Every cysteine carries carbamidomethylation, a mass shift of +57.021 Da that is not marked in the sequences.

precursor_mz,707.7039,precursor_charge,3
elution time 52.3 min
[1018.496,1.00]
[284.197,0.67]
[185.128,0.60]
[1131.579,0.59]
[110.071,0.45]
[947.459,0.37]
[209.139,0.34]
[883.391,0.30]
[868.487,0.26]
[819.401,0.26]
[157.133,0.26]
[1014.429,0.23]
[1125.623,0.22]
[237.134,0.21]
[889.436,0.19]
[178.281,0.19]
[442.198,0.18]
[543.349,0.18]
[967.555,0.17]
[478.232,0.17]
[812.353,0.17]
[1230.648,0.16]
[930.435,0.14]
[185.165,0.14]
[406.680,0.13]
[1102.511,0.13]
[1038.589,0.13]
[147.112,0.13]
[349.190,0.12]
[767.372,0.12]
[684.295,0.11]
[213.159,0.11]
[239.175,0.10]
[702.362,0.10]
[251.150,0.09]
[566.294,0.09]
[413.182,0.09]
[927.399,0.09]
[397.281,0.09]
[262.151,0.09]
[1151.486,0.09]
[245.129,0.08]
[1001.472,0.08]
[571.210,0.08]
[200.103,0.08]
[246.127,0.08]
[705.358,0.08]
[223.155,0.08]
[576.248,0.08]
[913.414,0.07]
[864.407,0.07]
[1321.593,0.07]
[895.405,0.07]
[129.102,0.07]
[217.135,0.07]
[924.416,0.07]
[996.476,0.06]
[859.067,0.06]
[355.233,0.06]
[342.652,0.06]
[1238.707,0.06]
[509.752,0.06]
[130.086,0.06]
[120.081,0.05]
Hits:
1) HLCCLQALSAVSTHPSIVK	0.99
Chemical formula: C91H153N27O27S2
Calculated mass: 2120.0871 Da
Mass error: +1.3 ppm
Bonds covered: 11 of 18
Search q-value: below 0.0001
Taxon: Homo sapiens
Residues the ladder does not order: H1-L2, S12-H14, P15-V18
Fragment matches: y1 +K = 147.11; y5 = 543.35; y8 +STH = 868.49; y9 +V = 967.56; y10 +A = 1038.59; y11 +S = 1125.62; y12 +L = 1238.71; b2 +HL = 251.15; b4 +CC = 571.21; b5 +L = 684.30; b5(2+) = 342.65; b6 +Q = 812.35; b6(2+) = 406.68; b7 +A = 883.39; b7(2+) = 442.20; b8 +L = 996.48; y1-18 = 129.10; y1-17 = 130.09; a2 = 223.16; H immonium = 110.07

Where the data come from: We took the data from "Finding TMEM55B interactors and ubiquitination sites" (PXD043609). The sample was taken from Homo sapiens. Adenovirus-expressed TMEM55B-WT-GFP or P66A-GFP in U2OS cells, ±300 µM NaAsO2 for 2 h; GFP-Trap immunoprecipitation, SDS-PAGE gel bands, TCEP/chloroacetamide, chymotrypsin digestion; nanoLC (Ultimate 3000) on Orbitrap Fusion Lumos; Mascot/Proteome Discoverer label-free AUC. Sample conditions: strain: U2OS; material: cells; genotype: overexpression of TMEM55B-GFP; extract: GFP immunoprecipitation, gel bands. MS/MS on Orbitrap Fusion Lumos, fragmentation by HCD.